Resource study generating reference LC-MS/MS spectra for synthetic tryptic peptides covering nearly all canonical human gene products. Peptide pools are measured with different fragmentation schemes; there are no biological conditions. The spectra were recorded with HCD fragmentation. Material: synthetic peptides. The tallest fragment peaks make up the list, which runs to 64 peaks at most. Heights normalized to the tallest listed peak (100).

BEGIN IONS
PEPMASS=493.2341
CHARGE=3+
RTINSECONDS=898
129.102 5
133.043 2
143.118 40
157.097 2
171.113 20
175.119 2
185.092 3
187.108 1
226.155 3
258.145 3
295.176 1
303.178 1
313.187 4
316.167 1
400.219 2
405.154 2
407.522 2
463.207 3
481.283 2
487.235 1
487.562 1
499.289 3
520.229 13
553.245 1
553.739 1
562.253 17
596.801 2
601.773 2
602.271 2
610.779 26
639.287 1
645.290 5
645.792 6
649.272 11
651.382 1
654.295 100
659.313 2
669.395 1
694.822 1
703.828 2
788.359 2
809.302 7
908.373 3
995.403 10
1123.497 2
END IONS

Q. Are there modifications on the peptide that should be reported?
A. Yes. Present: carbamidomethylation on C8 and carbamidomethylation on C11.

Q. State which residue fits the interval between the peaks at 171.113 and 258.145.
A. With a residue mass of 87.032, serine (S) matches the gap of 87.032.

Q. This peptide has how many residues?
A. A total of 13 residues.

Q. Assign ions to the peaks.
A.
* 654.295 = y11 2+
* 143.118 = a2
* 610.779 = y10 2+
* 171.113 = b2
* 562.253 = y9 2+
* 520.229 = y4
* 649.272 = y5
* 995.403 = y8
* 809.302 = y6
* 645.792 = y11-H2O 2+ 13C
* 645.290 = y11-H2O 2+
* 313.187 = internal SPK
* 226.155 = internal PK
* 908.373 = y7
* 258.145 = b3
* 463.207 = y3
* 185.092 = internal SP
* 405.154 = y6 2+
* 703.828 = y12 2+
* 157.097 = internal SP-CO
* 400.219 = internal SPKS
* 602.271 = y10-NH3 2+
* 175.119 = y1
* 601.773 = y10-H2O 2+
* 1123.497 = y9
* 407.522 = y10 3+
* 133.043 = imm. C(cam)
* 303.178 = y2
* 487.235 = prec-H2O 3+
* 669.395 = b7
* 187.108 = internal VS
* 487.562 = prec-NH3 3+
* 651.382 = b7-H2O
* 694.822 = y12-H2O 2+
* 553.245 = y9-H2O 2+
* 295.176 = internal SPK-H2O
* 553.739 = y9-NH3 2+

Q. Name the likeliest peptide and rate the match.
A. AVSPKSVC(+57.02)EGC(+57.02)QR
ID confidence: 0.99